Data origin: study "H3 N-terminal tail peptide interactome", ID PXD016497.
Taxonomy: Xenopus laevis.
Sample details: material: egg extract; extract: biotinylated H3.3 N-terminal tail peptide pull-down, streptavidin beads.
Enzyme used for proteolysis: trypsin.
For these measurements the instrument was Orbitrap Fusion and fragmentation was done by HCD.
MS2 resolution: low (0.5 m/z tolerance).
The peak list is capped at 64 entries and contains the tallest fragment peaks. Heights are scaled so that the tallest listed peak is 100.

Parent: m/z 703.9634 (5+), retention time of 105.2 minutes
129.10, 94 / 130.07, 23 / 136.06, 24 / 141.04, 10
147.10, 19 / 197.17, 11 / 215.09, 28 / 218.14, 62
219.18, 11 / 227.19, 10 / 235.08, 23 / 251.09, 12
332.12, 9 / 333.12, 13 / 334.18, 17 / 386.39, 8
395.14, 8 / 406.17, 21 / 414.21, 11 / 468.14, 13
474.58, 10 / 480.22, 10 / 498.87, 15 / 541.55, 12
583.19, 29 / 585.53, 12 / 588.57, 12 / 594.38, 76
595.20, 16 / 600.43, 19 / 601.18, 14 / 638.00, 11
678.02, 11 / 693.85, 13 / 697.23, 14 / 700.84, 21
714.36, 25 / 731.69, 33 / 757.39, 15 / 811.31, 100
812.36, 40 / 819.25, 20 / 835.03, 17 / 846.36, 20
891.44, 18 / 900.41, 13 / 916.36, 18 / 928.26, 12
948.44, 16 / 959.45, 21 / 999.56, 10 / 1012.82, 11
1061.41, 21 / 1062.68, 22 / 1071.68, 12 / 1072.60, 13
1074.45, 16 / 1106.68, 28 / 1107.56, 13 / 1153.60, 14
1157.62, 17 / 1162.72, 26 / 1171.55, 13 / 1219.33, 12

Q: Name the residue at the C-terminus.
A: Residue: lysine (K).

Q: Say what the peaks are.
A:
| m/z | ion |
|---|---|
| 147.10 | y1 +K |
| 218.14 | y2 +A |
| 333.12 | y3 +D |
| 480.22 | y4 +F |
| 811.31 | y7 +PAY |
| 406.17 | y7^2+ |
| 948.44 | y8 +H |
| 1061.41 | y9 +L |
| 928.26 | y16^2+ |
| 835.03 | y22^3+ |
| 601.18 | b5 |
| 900.41 | b16^2+ |
| 1071.68 | b19^2+ +IMV |
| 1171.55 | b21^2+ +SL |
| 129.10 | y1-H2O |
| 1157.62 | y10-NH3 |
| 1062.68 | b19-H2O^2+ |
| 1162.72 | b21-H2O^2+ |
| 1219.33 | b22-H2O^2+ |
| 215.09 | a2 |
| 697.23 | b6-NH3 or y6-NH3 |
| 714.36 | y6 or b6 |
| 136.06 | imm Y |
| 812.36 | y7 iso1 |

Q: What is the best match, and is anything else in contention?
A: ELKDDLKGDLSGNFEHIMVSLILHPAYFDAK
Confidence in the match: 99%

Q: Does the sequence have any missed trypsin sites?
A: Yes, 2; the enzyme did not cut after K3 and K7.